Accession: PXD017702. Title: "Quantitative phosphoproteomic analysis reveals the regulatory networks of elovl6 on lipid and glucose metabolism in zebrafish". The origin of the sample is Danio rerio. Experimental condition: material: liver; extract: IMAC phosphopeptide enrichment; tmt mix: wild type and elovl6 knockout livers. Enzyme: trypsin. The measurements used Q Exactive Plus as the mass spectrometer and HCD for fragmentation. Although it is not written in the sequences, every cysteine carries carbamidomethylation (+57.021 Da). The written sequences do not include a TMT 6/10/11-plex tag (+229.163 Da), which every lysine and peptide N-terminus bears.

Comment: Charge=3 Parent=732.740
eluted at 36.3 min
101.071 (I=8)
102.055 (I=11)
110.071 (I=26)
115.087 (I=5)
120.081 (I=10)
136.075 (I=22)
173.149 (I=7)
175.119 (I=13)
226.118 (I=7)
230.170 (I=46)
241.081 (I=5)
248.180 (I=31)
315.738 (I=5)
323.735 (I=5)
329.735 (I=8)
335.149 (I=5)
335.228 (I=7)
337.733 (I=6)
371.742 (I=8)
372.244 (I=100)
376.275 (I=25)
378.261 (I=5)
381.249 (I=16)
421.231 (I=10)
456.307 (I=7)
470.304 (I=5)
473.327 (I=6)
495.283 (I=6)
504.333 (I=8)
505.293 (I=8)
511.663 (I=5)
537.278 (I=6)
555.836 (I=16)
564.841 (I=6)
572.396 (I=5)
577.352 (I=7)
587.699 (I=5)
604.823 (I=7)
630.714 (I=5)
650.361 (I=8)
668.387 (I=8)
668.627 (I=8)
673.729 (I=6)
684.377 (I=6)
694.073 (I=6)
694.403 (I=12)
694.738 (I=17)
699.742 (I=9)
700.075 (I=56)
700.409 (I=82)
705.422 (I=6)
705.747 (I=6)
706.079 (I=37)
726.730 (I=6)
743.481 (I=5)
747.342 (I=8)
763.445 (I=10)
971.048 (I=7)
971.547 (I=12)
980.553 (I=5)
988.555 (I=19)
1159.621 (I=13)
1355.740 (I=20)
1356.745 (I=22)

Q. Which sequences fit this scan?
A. SKS(ph)PVGNPQLIQFSR [very high, 98%]

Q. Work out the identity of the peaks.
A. y1 (175.12), y4 (537.28), y5 (650.36), y6 (763.45), y8 (988.56), y10 (1159.62), y12 (1355.74), b2^2 (337.73), b3^2 (421.23), b7^2 (604.82), b3-H3PO4 (743.48), b3-H3PO4^2 (372.24), b5-H3PO4^2 (470.30), b7-H3PO4^2 (555.84), b9-H3PO4^2 (668.39), p-H3PO4^3 (700.08), p-H2O^3 (726.73), immonium Q (101.07), immonium F (120.08), tag ion (230.17), p-H3PO4^3 iso1 (700.41), y12 iso1 (1356.75)